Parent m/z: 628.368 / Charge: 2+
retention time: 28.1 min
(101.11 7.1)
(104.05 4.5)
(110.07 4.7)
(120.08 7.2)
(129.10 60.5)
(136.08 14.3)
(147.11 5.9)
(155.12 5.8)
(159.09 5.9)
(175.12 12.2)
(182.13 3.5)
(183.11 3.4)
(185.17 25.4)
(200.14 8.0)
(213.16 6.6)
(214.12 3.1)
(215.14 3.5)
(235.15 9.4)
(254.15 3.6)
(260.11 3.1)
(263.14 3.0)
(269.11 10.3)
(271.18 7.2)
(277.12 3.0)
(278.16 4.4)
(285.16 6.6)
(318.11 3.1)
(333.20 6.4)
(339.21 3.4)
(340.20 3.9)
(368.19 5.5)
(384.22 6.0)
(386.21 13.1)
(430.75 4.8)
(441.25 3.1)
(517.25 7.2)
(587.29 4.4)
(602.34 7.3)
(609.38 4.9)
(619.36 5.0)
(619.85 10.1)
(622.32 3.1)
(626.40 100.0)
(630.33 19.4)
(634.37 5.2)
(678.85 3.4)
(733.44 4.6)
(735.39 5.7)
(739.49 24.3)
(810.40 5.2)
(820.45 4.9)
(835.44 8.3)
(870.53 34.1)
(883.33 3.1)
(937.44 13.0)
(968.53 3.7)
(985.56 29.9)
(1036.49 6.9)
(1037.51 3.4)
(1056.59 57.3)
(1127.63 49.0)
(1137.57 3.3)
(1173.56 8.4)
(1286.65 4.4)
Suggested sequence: KAADMLPAGLLR 99%
Mods: none; Formula: C55H98N16O15S; Monoisotopic mass: 1254.7118 Da; Cleavages seen: 8 of 11; Taxon: Nitratidesulfovibrio vulgaris; Measured neutral mass: 1254.721 Da
Assigned peaks: 101.11: a1, 104.05: immonium M, 175.12: y1, 182.13: b2-H2O, 183.11: b2-NH3, 200.14: b2, 254.15: b3-NH3, 271.18: b3, 318.11: internal-ADM, 339.21: internal-LPAG, 368.19: b4-H2O, 386.21: b4, 517.25: b5, 602.34: a6, 609.38: y6-NH3, 619.36: prec-H2O 2+, 619.85: prec-NH3 2+, 626.40: y6, 630.33: b6, 739.49: y7, 870.53: y8, 968.53: b10, 985.56: y9, 1056.59: y10, 1127.63: y11

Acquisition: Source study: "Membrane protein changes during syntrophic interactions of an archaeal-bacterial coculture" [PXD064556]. Species in the dataset: Nitratidesulfovibrio vulgaris str. Hildenborough and Methanococcus maripaludis S2. Experimental condition: material: whole cells; medium: CCMA medium, anaerobic, 37 °C; time: stationary phase. The peptides come from proteins digested with trypsin. Spectra from Orbitrap Exploris 480, fragmentation method HCD.